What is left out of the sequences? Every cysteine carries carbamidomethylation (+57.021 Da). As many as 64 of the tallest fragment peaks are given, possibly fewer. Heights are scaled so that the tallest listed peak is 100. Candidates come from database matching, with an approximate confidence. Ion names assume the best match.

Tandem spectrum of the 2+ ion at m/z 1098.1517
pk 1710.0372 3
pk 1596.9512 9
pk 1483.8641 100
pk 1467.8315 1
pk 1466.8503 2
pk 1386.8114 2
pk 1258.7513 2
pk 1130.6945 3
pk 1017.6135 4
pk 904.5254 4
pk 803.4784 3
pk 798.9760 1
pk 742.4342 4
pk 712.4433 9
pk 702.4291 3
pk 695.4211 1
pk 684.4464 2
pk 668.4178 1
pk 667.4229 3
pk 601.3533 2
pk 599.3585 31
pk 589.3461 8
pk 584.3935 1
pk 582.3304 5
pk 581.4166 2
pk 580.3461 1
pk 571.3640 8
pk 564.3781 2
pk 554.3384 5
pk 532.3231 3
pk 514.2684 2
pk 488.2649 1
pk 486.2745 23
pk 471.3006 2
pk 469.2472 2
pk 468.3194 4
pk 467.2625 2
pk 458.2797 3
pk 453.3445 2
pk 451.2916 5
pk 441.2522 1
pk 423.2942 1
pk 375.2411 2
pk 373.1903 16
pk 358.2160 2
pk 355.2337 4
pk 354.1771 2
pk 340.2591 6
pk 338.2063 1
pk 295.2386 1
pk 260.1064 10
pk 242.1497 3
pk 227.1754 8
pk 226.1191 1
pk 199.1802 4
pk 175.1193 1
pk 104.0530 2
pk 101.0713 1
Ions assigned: 175.1193 [y1 +R], 532.3231 [y4 +PLF], 589.3461 [y5 +G], 702.4291 [y6 +L], 803.4784 [y7 +T], 904.5254 [y8 +T], 1017.6135 [y9 +L], 1130.6945 [y10 +L], 1258.7513 [y11 +Q], 1386.8114 [y12 +Q], 1483.8641 [y13 +P], 742.4342 [y13 2+], 1596.9512 [y14 +I], 798.9760 [y14 2+], 1710.0372 [y15 +L], 227.1754 [b2 +LI], 358.2160 [b3 +M], 486.2745 [b4 +Q], 599.3585 [b5 +L], 712.4433 [b6 +I], 1466.8503 [y13-NH3], 469.2472 [b4-NH3], 582.3304 [b5-NH3], 695.4211 [b6-NH3], 199.1802 [a2], 458.2797 [a4], 571.3640 [a5], 684.4464 [a6], 226.1191 [internal PQ], 242.1497 [internal QL], 260.1064 [internal MQ], 354.1771 [internal PQQ], 355.2337 [internal QLI], 373.1903 [internal IMQ], 467.2625 [internal IPQQ], 580.3461 [internal PQQLL], 101.0713 [immonium Q], 104.0530 [immonium M]
Suggested sequence: LIMQLIPQQLLTTLGPLFR
Probability correct: 99%
Monoisotopic mass: 2194.2912 Da; Precursor error: -1.1 ppm; Share of listed intensity explained: 87%; Precursor neutral mass: 2194.289 Da

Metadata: The sample under study is from Homo sapiens. Experimental condition: extract: K-GG peptide immunoprecipitation; dose: 15 mg protein input. Digestion was done with trypsin. Method used for fragmentation: HCD.